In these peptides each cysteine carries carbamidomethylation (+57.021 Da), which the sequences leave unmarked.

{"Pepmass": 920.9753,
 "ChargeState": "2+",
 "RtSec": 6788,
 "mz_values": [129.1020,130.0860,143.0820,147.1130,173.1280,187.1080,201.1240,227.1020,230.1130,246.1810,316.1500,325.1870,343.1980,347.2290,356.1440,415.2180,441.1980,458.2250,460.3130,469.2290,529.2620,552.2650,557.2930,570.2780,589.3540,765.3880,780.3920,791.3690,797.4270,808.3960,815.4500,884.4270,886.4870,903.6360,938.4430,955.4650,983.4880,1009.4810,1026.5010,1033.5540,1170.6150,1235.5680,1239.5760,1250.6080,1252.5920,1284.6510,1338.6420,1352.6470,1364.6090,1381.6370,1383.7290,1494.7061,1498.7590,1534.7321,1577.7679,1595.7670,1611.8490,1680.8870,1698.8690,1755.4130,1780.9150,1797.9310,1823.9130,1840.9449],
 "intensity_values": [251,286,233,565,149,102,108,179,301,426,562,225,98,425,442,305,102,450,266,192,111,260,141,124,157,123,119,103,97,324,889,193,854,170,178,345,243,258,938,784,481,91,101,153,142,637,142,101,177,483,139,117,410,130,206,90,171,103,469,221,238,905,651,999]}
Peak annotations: 1840.9449 (prec), 1026.5010 (b9), 815.4500 (y7), 886.4870 (y8), 1033.5540 (y9), 1284.6510 (y11), 147.1130 (y1), 316.1500 (internal SLD), 1381.6370 (b12), 1170.6150 (y10), 1698.8690 (y15), 458.2250 (b4), 356.1440 (internal PEE), 246.1810 (y2), 347.2290 (y3), 1498.7590 (y13), 955.4650 (b8), 808.3960 (b7), 415.2180 (internal SLDV), 230.1130 (b2), 130.0860 (y1-17), 460.3130 (y4), 1009.4810 (b9-17), 129.1020 (y1-18), 143.0820 (b1), 325.1870 (b3-18), 1577.7679 (b14-18), 469.2290 (b8-18^2), 227.1020 (internal PE), 938.4430 (b8-17), 1364.6090 (b12-17), 1611.8490 (y14), 589.3540 (y5), 173.1280 (internal SL-28), 1252.5920 (b11), 557.2930 (b5), 1383.7290 (y12), 570.2780 (internal PEELT), 201.1240 (internal SL), 791.3690 (b7-17), 343.1980 (b3), 1235.5680 (b11-17), 1595.7670 (b14)
Plausible peptides:
1) (carb)-VSLDVNHFAPEELTVK, 0.70
2) none of these, 0.30

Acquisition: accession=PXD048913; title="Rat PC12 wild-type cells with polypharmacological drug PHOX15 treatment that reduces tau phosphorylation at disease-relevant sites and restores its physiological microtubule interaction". Species of origin: Rattus norvegicus. Protease for the digest: trypsin. Source instrument: Q Exactive.